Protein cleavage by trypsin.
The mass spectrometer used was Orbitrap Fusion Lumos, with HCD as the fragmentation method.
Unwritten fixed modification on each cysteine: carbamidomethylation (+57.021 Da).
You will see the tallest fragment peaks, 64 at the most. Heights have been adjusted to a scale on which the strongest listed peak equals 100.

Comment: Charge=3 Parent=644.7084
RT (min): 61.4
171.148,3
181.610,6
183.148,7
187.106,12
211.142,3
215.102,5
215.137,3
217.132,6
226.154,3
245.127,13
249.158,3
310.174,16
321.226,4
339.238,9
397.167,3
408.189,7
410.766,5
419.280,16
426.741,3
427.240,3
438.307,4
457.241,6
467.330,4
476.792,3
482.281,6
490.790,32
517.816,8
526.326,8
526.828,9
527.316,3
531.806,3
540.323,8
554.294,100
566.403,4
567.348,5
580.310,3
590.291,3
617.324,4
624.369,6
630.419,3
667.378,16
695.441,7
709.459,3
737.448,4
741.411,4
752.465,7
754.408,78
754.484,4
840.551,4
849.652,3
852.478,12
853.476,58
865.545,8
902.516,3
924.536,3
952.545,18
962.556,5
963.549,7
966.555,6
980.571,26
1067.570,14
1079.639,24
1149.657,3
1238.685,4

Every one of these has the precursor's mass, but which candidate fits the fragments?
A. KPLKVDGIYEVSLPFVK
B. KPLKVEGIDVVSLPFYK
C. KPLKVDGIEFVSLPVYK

B, KPLKVEGIDVVSLPFYK. Matched b and y ion counts: 5 for A, 21 for B and 9 for C.

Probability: 99%
Identified fragments:
183.15: internal PL-CO
187.11: internal VS
211.14: internal PL
215.10: internal DV
217.13: internal PF-CO
226.15: b(2)
245.13: internal PF
310.17: y(2)
321.23: b(3)-H2O
339.24: b(3)
408.19: internal PFY
427.24: y(7)++
438.31: internal PLKV
457.24: y(3)
467.33: b(4)
482.28: b(9)-NH3++
490.79: b(9)++
531.81: b(10)-NH3++
540.32: b(10)++
554.29: y(4)
566.40: b(5)
567.35: internal PLKVE
624.37: b(12)-H2O++
667.38: y(5)
695.44: b(6)
752.47: b(7)
754.41: y(6)
853.48: y(7)
865.55: b(8)
902.52: y(16)++
952.55: y(8)
962.56: b(9)-H2O
963.55: b(9)-NH3
966.56: precursor++
980.57: b(9)
1067.57: y(9)
1079.64: b(10)